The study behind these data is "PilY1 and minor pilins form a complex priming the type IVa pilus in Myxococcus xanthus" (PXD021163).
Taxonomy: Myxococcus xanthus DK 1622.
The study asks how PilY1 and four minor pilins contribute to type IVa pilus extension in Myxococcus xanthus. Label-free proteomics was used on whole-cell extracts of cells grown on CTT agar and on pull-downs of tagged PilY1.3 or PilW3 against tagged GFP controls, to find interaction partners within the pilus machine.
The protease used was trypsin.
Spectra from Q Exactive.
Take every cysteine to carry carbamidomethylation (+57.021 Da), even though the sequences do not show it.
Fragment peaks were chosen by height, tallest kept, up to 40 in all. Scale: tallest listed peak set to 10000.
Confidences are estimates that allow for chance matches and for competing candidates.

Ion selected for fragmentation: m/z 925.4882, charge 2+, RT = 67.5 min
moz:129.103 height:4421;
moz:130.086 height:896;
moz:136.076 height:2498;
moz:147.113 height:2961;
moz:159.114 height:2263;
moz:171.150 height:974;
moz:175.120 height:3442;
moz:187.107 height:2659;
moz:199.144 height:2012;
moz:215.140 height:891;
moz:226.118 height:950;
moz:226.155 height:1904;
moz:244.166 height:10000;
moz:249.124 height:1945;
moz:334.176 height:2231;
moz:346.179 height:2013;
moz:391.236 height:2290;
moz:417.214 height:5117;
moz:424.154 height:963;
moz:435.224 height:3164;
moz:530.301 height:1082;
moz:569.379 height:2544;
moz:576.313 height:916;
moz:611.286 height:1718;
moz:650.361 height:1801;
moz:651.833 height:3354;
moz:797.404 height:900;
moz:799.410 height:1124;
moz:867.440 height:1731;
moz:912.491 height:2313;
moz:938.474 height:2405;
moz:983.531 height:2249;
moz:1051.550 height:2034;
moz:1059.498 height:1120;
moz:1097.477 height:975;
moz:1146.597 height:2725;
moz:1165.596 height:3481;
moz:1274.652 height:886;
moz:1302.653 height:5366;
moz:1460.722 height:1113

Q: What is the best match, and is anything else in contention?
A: {"SVFTIHNLAYQGQFPK": "99%"}

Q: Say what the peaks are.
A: y1-H2O 129.10, y1-NH3 130.09, imm(Y) 136.08, y1 147.11, a2 159.11, b2 187.11, int. TI 215.14, y2-H2O 226.16, y2 244.17, int. FT 249.12, b3 334.18, y3 391.24, b4-H2O 417.21, b4 435.22, b5-H2O 530.30, y5 576.31, y11^2+ 651.83, b7 799.41, y7 867.44, b8 912.49, y8 938.47, b9 983.53, y9 1051.55, b10 1146.60, y10 1165.60, b11 1274.65, y11 1302.65

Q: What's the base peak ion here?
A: Peak m/z 244.166 -> y2: the last 2 residues (PK), charge 1+.

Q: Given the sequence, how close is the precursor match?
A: theoretical_mz=925.4834; error=+5.2 ppm.

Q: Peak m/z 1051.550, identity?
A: The ion y9 accounts for m/z 1051.550: the last 9 residues (LAYQGQFPK), charge 1+.

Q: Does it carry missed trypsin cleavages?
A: There are none.